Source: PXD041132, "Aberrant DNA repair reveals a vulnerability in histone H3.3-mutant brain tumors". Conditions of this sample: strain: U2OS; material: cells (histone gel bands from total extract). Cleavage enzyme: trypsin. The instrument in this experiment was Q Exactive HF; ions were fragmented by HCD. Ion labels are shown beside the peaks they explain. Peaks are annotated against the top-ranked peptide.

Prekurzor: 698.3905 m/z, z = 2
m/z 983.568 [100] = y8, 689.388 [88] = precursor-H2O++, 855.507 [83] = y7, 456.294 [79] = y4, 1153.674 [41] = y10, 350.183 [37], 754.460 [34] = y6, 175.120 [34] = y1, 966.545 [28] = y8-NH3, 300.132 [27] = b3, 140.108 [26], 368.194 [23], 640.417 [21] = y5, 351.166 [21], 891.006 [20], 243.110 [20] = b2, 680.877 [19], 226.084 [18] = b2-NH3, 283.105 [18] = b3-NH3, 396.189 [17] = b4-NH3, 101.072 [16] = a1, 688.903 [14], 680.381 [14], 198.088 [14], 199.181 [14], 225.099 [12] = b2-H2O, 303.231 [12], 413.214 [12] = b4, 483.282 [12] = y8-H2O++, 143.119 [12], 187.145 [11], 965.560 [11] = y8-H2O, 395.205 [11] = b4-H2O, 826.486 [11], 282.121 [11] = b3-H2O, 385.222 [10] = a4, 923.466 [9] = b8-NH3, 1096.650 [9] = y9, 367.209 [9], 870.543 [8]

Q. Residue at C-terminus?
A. Residue: arginine (R).

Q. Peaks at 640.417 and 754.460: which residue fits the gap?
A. The residue matching the gap of 114.043 is asparagine (N), residue mass 114.043.

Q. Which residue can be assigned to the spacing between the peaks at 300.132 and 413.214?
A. A difference of 113.082 is observed; it matches leucine or isoleucine (L/I), residue mass 113.084.

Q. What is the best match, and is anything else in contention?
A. QNGIQTNK(prop)PALR, probability 90%

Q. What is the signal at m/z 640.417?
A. The ion y5 accounts for m/z 640.417: the last 5 residues (KPALR), charge 1+.

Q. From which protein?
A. Syntaxin-5 (STX5, Q13190), residues 75 to 86.